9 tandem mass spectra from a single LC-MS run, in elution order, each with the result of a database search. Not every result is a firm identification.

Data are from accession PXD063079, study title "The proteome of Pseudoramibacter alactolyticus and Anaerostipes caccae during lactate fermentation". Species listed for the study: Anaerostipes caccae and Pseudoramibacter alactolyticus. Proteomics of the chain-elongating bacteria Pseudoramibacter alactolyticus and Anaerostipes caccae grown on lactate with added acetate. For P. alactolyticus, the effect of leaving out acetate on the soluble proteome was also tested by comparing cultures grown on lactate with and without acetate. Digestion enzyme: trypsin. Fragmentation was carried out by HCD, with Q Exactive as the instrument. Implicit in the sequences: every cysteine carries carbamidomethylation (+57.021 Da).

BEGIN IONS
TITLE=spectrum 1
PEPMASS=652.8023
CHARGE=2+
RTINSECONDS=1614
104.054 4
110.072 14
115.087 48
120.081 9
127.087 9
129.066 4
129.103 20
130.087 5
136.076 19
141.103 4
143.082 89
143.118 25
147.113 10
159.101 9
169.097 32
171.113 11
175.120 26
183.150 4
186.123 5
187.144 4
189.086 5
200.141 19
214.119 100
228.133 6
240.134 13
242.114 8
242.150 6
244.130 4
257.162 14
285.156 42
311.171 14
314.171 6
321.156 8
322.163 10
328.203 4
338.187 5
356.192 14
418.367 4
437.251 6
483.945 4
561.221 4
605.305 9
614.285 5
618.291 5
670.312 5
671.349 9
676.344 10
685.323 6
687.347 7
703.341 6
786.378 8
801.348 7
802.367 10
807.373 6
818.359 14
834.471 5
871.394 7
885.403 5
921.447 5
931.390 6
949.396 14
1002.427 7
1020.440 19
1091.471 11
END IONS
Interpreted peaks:
175.120: y1 +R
338.187: y2 +Y
437.251: y3 +V
671.349: y5 +AY
786.378: y6 +D
949.396: y7 +M[Dioxidation]
1020.440: y8 +A
1091.471: y9 +A
143.082: b2 +AA
214.119: b3 +A
285.156: b4 +A
356.192: b5 +A
321.156: y2-NH3
931.390: y7-H2O
1002.427: y8-H2O
115.087: a2
186.123: a3
257.162: a4
104.054: imm M
136.076: imm Y
What it could be:
1) AAAAAM[Dioxidation]DAYVYR - likely

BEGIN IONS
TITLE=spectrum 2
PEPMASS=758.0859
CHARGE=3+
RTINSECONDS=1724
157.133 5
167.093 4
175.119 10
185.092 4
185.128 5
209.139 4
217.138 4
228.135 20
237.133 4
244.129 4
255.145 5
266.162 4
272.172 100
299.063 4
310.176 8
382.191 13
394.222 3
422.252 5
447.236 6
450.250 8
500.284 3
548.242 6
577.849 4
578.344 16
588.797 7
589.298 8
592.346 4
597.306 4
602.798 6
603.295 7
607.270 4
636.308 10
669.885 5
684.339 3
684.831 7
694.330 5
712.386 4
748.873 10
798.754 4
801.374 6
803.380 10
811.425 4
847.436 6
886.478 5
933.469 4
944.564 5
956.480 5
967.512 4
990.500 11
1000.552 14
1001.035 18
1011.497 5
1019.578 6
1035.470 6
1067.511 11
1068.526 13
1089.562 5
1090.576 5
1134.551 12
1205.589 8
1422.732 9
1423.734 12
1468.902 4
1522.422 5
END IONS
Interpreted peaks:
175.119: y1 +R
272.172: y2 +P
933.469: y8
990.500: y9 +G
1089.562: y10 +V
185.128: b2 +AI
450.250: b5 +AGH
578.344: b6 +K
944.564: b10
669.885: b14²⁺
1000.552: b20²⁺
255.145: y2-NH3
803.380: y7-NH3
1422.732: y13-H2O
1423.734: y13-NH3
157.133: a2
422.252: a5
209.139: int HV-CO
228.135: int LN
237.133: int HV
266.162: int HK
394.222: int AGHK
What it could be:
1) AIAGHKPGVITHVGLNTFADPR at M+1 - probable
Cleavages seen: 9 of 21; Protein's organism: Anaerostipes caccae

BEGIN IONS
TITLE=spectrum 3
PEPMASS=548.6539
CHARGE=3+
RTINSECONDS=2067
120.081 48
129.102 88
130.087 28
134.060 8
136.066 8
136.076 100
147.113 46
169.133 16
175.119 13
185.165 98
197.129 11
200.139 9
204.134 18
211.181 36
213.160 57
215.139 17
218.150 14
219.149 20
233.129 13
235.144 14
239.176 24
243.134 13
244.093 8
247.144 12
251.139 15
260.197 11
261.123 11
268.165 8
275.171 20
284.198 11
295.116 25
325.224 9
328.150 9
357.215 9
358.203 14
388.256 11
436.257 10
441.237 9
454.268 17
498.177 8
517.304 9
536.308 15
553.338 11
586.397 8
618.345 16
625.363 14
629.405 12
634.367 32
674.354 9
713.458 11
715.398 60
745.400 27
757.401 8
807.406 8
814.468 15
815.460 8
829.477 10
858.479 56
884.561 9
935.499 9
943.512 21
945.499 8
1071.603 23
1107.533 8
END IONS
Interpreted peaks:
147.113: y1 +K
204.134: y2 +G
275.171: y3 +A
388.256: y4 +L
517.304: y5 +E
618.345: y6 +T
715.398: y7 +P
358.203: y7²⁺
814.468: y8 +V
943.512: y9 +E
1071.603: y10 +K
536.308: y10²⁺
634.367: y12²⁺ +PV
213.160: b2 +VL
829.477: b7
129.102: y1-H2O
130.087: y1-NH3
625.363: y12-H2O²⁺
185.165: a2
169.133: int PV-CO
197.129: int PV
215.139: int EL-CO
233.129: int YP-CO
243.134: int EL
261.123: int YP
325.224: int PVK
328.150: int PTE
357.215: int VKE
441.237: int PTEL
454.268: int PVKE
553.338: int PVKEV
136.076: imm Y
What it could be:
1) VLYPVKEVPTELAGK at M+1 - confident
Cleavages seen: 12 of 14; Protein's organism: Anaerostipes caccae

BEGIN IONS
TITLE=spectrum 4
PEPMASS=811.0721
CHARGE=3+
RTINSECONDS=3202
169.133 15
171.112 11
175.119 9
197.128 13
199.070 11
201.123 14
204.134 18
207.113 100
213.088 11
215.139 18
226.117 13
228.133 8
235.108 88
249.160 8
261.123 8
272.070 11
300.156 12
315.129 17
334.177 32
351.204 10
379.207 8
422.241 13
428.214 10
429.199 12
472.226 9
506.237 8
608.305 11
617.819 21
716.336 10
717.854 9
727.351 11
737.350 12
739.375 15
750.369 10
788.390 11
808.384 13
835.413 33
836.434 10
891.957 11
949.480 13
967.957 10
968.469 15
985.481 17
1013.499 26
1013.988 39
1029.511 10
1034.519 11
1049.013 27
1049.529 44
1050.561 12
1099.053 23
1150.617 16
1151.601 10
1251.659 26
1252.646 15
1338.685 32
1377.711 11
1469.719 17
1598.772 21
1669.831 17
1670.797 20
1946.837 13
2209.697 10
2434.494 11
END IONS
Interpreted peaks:
204.134: y2 +GK
351.204: y3 +F
422.241: y4 +A
608.305: y6 +GE
737.350: y7 +E
808.384: y8 +A
1150.617: y11 +LTK
1251.659: y12 +T
1338.685: y13 +S
1469.719: y14 +M
1598.772: y15 +E
1669.831: y16 +A
835.413: y16²⁺
891.957: y17²⁺ +I
949.480: y18²⁺ +D
1013.499: y20²⁺ +GA
1049.013: y21²⁺ +A
235.108: b2 +SF
334.177: b3 +V
617.819: y12-NH3²⁺
207.113: a2
171.112: int VA
197.128: int TL-H2O
215.139: int TL
228.133: int VAG
300.156: int ADI
315.129: int AGAD
429.199: int DIAE
What it could be:
1) SFVAGADIAEMSTLTKAEGEAFGK at M+1 - confident
Cleavages seen: 17 of 23; Protein's organism: Anaerostipes caccae

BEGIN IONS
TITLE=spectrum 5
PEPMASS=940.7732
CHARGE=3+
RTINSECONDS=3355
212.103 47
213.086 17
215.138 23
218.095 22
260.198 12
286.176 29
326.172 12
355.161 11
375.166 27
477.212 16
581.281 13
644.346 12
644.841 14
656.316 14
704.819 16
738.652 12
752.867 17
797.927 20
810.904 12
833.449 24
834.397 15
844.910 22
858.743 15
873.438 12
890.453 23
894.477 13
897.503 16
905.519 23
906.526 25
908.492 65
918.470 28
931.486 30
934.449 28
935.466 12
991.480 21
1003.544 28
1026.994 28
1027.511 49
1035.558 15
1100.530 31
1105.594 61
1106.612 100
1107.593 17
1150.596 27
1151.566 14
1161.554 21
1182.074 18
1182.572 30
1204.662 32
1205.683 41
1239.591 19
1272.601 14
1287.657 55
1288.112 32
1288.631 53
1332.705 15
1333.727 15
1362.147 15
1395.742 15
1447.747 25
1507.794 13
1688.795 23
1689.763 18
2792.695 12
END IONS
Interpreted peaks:
890.453: y7
1003.544: y8 +I
1150.596: y9 +F
1287.657: y10 +H
644.346: y10²⁺
991.480: y16²⁺
1026.994: y17²⁺ +A
1100.530: y18²⁺ +F
1182.074: y19²⁺ +Y
858.743: y21³⁺ +PN
873.438: y7-NH3
218.095: a2
934.449: precursor-H2O³⁺
1182.572: y19²⁺ iso1
What it could be:
1) NMPNYFADYDTTVHFISEEELKR at M+1 - possible
2) NMPN[Deamidated]YFADYDTTVHFISEEELKR - unlikely
Protein's organism: Anaerostipes caccae

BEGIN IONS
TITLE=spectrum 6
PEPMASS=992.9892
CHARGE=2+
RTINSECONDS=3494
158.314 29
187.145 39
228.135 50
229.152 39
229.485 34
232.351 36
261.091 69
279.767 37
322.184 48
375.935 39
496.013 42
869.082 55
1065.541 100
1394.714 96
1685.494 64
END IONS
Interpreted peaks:
1065.541: y9
1394.714: y12 +TDI
261.091: b2 +ME
What it could be:
1) MEESLTDIINLYQASEK at M+1 - possible

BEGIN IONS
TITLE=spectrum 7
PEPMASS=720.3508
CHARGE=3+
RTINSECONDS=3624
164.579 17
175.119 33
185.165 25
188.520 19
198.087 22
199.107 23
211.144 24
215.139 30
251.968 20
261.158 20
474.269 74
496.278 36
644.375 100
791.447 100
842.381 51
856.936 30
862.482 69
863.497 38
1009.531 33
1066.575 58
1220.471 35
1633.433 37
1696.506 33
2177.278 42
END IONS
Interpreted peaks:
175.119: y1 +R
474.269: y4 +GLE
644.375: y6 +GI
791.447: y7 +F
862.482: y8 +A
1066.575: y10 +GF
842.381: b8
496.278: y9-H2O²⁺
What it could be:
1) ACGIDPEVYSGFAFGIGLER at M+1 - probable
Cleavages seen: 7 of 19; Protein's organism: Anaerostipes caccae

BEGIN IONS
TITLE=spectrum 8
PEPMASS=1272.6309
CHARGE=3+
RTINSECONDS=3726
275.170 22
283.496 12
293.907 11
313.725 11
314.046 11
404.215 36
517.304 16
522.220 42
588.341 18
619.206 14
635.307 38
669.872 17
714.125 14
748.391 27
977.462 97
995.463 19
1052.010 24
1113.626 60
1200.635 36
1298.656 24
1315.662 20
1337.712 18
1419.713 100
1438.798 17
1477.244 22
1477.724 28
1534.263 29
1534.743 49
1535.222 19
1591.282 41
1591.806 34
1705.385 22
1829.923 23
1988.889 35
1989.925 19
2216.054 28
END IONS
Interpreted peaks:
275.170: y3 +AGK
404.215: y4 +E
517.304: y5 +I
588.341: y6 +A
1113.626: y11
1200.635: y12 +S
1337.712: y13 +H
1988.889: y19
1419.713: y27²⁺
1477.244: y28²⁺ +D
1534.263: y29²⁺ +N
522.220: b4
635.307: b5 +I
748.391: b6 +L
977.462: b8 +ND
1315.662: b11 +PQI
1298.656: y25-NH3²⁺
What it could be:
1) DYKDILNDPQIDAVLICSSTDTHSPISVEAIEAGK at M+1 - probable
Cleavages seen: 14 of 34; Protein's organism: Anaerostipes caccae

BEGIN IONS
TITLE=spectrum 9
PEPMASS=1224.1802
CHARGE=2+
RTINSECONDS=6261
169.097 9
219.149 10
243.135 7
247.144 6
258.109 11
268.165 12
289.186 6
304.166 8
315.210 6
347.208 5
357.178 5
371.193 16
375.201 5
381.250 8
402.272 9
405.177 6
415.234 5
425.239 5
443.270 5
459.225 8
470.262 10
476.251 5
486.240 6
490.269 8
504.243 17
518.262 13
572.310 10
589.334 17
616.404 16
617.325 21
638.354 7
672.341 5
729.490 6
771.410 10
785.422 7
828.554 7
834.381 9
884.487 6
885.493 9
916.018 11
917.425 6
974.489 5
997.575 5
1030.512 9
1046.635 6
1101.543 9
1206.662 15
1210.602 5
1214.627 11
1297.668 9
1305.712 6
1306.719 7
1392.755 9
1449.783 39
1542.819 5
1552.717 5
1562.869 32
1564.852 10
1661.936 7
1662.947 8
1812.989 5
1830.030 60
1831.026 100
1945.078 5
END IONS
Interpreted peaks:
289.186: y3 +AAK
402.272: y4 +L
616.404: y6 +TI
729.490: y7 +I
828.554: y8 +V
1046.635: y10 +SM
1206.662: y11 +C
1305.712: y12 +V
1392.755: y13 +S
1449.783: y14 +G
1562.869: y15 +I
1661.936: y16 +V
1830.030: y18 +PA
247.144: b2 +FV
304.166: b3 +G
375.201: b4 +A
504.243: b5 +E
617.325: b6 +L
785.422: b8 +PA
884.487: b9 +V
997.575: b10 +I
1812.989: y18-NH3
486.240: b5-H2O
219.149: a2
347.208: a4
476.251: a5
589.334: a6
169.097: int PA
243.135: int EL
258.109: int GAE
268.165: int PAV
357.178: int VGAE
371.193: int GAEL
381.250: int LPAV
885.493: b9 iso1
1306.719: y12 iso1
1662.947: y16 iso1
1831.026: y18 iso1
What it could be:
1) FVGAELPAVIGSVCSMVITILAAK at M+1 - confident
Cleavages seen: 17 of 23; Protein's organism: Anaerostipes caccae